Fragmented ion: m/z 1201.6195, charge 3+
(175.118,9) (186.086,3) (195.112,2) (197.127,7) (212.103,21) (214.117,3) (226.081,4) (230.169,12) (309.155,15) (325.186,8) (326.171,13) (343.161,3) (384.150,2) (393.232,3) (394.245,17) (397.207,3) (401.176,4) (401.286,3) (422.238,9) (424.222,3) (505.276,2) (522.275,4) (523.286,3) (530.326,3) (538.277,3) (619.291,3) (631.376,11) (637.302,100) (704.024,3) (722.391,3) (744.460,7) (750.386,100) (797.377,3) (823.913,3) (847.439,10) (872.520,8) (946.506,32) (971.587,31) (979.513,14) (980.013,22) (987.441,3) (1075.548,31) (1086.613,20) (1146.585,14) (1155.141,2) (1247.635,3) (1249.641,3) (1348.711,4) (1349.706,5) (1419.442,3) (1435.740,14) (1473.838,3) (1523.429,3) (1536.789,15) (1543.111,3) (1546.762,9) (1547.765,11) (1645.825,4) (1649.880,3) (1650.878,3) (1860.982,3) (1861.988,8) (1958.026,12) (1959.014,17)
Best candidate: [TMT6plex]-YEDIPVEATGQNVPPNITSFDDVQLTEIIR, firm, 99%
Modified residues: a TMT 6/10/11-plex tag on the N-terminus | Elemental formula: C157[13C]4H253N38[15N]O54 | Calculated mass: 3601.8355 Da | Intensity explained: 90% | Bond coverage: 24 of 29 | Measured neutral mass: 3601.837 Da | Order taken from the database: G10-N12, P15-N16, F20-D21
Marked peaks: 175.118 y(1)+, 186.086 int(GQ), 195.112 int(PP), 197.127 int(PV), 212.103 int(PN), 214.117 int(NV), 230.169 cleaved tag, 309.155 int(PPN), 325.186 int(PNI), 326.171 int(DIP), 343.161 int(DVQ), 393.232 b(1)+, 397.207 int(PVEA), 401.176 int(TGQN), 401.286 y(3)+, 422.238 int(PPNI), 522.275 b(2)+, 523.286 int(PPNIT), 530.326 y(4)+, 619.291 b(3)-H2O+, 631.376 y(5)+, 637.302 b(3)+, 722.391 a(4)+, 744.460 y(6)+, 750.386 b(4)+, 847.439 b(5)+, 872.520 y(7)+, 946.506 b(6)+, 971.587 y(8)+, 979.513 y(17)++, 980.013 y(17)++ isotope, 1075.548 b(7)+, 1086.613 y(9)+, 1146.585 b(8)+, 1247.635 b(9)+, 1348.711 y(11)+, 1349.706 y(11)+ isotope, 1435.740 y(12)+, 1536.789 y(13)+, 1546.762 b(12)+, 1547.765 b(12)+ isotope, 1645.825 b(13)+, 1649.880 y(14)+, 1650.878 y(14)+ isotope, 1860.982 y(16)+, 1958.026 y(17)+, 1959.014 y(17)+ isotope

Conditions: Species: Drosophila melanogaster. Conditions of this sample: run type: fraction series; strain: w1118; material: thorax (skeletal muscle), male; mixed conditions: age 1 week and 8 weeks; fraction: 9. Proteins were digested with trypsin. The measurements used Orbitrap Fusion as the mass spectrometer and HCD for fragmentation.